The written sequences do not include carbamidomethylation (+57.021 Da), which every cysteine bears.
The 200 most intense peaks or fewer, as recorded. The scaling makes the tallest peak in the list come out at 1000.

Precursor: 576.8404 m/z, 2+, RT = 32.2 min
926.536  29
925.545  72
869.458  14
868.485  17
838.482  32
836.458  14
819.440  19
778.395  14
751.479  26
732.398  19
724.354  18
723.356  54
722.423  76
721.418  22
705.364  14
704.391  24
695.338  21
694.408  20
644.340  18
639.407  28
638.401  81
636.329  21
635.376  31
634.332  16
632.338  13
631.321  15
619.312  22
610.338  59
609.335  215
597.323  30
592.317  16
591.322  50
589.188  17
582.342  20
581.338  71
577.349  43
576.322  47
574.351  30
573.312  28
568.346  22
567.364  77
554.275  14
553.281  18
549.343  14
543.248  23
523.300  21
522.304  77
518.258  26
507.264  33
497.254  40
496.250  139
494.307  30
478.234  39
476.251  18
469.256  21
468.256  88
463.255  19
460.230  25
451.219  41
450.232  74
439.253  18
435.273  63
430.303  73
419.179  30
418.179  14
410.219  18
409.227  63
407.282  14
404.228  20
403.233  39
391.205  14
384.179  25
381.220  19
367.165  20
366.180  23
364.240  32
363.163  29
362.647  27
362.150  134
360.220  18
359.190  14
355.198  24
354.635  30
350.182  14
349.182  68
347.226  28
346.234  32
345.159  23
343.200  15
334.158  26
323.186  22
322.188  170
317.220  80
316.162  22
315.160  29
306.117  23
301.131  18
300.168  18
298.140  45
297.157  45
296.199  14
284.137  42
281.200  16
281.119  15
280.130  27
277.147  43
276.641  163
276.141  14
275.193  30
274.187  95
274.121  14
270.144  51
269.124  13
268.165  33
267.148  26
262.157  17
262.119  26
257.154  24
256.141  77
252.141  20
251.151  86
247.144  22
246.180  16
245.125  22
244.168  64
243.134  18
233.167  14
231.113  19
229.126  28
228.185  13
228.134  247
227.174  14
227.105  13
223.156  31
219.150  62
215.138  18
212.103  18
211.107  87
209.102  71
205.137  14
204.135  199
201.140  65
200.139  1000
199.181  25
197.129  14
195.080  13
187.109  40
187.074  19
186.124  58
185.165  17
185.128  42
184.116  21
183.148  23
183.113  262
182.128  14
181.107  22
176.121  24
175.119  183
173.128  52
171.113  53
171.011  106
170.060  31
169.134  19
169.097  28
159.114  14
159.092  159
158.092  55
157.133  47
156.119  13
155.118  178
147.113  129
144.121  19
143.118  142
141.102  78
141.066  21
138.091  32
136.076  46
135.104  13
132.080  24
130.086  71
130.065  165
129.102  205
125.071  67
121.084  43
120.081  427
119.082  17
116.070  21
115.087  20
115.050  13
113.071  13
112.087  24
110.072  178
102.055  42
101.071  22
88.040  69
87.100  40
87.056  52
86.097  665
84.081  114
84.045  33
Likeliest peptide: NLSSIAHLIGK
Match confidence: 0.99
Modified residues: none; Precursor mass error: -0.0 ppm; Explained intensity: 36%; Protein: Retinol dehydrogenase 12 (Rdh12, Q8BYK4); Protein's organism: Mus musculus; Precursor neutral mass: 1151.666 Da; Cleavage: one end was not made by the enzyme; Residues whose order the peaks leave open: N1-L2
Labelled peaks: 84.081 = K-NH3 immonium; 86.097 = L/I immonium; 87.056 = a1; 87.100 = L/I immonium iso1; 110.072 = H immonium; 129.102 = y1-H2O; 130.086 = y1-NH3; 147.113 = y1; 186.124 = y2-H2O; 187.109 = y2-NH3; 200.139 = a2; 204.135 = y2; 205.137 = y2 iso1; 211.107 = b2-NH3; 228.134 = b2; 297.157 = b3-H2O; 298.140 = b3-NH3; 315.160 = b3; 317.220 = y3; 322.188 = int. IAH; 359.190 = int. SSIA; 410.219 = b8-NH3++; 430.303 = y4; 435.273 = int. IAHL; 567.364 = y5; 638.401 = y6; 639.407 = y6 iso1; 705.364 = b7-H2O; 751.479 = y7; 819.440 = b8-NH3; 836.458 = b8; 925.545 = y9

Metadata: Sample organism: Mus musculus. The study asks how diabetes changes the retinal proteome and O-glycoproteome in mice. Retinas from streptozotocin-induced diabetic and vehicle-treated control mice were taken 12 weeks after injection and analysed by global GeLC-MS/MS proteomics, with a separate O-glycan enriched workflow. The sample: strain: C57BL/6J; material: retina; extract: global proteome (no glycan enrichment). Proteolysis: trypsin. The instrument was LTQ Orbitrap Velos, and the fragmentation method was HCD.